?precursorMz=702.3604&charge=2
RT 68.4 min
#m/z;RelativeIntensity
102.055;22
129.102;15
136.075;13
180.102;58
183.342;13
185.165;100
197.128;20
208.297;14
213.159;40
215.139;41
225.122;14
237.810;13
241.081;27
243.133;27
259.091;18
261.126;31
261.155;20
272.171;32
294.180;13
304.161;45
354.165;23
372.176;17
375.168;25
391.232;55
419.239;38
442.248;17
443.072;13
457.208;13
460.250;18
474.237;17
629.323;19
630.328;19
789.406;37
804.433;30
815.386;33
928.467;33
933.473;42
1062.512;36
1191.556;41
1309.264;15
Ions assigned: {"y2 +PR": 272.171, "y3 +F": 419.239, "y7": 804.433, "y8 +E": 933.473, "y9 +E": 1062.512, "y10 +E": 1191.556, "b2 +VL": 213.159, "a2": 185.165, "LEE-H2O internal": 354.165, "LEE internal": 372.176, "imm(E)": 102.055}
Best candidate: VLEEETGQVFPR
ID confidence: near certain
Chemical formula: C62H98N16O21; Mass error: -2.1 ppm; Explained intensity: 38%; Species: Sparus aurata; Precursor neutral mass: 1402.706 Da; Residues the ladder does not order: V1-L2, T6-V9, P11-R12

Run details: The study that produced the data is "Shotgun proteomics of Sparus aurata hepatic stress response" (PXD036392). The sample analysed here came from Sparus aurata. Sample details: material: liver; trial: overcrowding; time: 54 days. Proteins were cut into peptides with trypsin. These spectra were measured on Q Exactive.